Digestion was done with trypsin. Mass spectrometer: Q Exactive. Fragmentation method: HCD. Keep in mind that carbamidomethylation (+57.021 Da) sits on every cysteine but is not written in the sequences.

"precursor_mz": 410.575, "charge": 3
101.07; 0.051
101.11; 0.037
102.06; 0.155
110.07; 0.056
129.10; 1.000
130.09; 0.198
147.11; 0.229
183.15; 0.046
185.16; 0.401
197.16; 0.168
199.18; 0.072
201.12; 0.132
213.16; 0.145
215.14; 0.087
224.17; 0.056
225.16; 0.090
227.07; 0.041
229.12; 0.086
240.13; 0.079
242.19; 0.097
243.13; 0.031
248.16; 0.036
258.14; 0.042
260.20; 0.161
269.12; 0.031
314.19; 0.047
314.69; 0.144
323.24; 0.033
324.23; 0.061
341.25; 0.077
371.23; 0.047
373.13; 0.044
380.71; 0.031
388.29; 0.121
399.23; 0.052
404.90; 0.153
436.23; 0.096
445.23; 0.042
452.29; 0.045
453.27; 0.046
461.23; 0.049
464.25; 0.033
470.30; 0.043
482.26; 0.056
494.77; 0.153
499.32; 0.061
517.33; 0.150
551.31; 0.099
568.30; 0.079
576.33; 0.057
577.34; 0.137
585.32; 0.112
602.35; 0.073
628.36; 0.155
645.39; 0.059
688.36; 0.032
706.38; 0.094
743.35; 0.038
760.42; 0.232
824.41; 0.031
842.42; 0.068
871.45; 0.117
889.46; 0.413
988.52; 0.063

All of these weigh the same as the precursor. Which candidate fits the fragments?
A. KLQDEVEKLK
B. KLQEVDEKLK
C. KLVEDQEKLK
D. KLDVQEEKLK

KLVEDQEKLK (C). Matched b and y ions by option: 9 for A, 9 for B, 17 for C and 9 for D.

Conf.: 99%
Fragment ions: 101.07 -> imm(Q), 101.11 -> a1, 102.06 -> imm(E), 129.10 -> y1-H2O, 130.09 -> y1-NH3, 147.11 -> y1, 185.16 -> internal LV-CO, 201.12 -> internal VE-CO, 213.16 -> internal LV, 224.17 -> b2-H2O, 225.16 -> b2-NH3, 229.12 -> internal VE, 240.13 -> internal EK-H2O, 242.19 -> b2, 258.14 -> internal EK, 260.20 -> y2, 314.19 -> y5-H2O 2+, 314.69 -> y5-NH3 2+, 323.24 -> b3-H2O, 324.23 -> b3-NH3, 341.25 -> b3, 371.23 -> internal EKL, 373.13 -> internal EDQ, 380.71 -> y6 2+, 388.29 -> y3, 404.90 -> prec-NH3 3+, 436.23 -> y7-H2O 2+, 445.23 -> y7 2+, 452.29 -> b4-H2O, 453.27 -> b4-NH3, 470.30 -> b4, 494.77 -> y8 2+, 499.32 -> y4-H2O, 517.33 -> y4, 551.31 -> y9 2+, 568.30 -> b5-NH3, 585.32 -> b5, 628.36 -> y5-NH3, 645.39 -> y5, 760.42 -> y6, 824.41 -> b7-H2O, 842.42 -> b7, 871.45 -> y7-H2O, 889.46 -> y7, 988.52 -> y8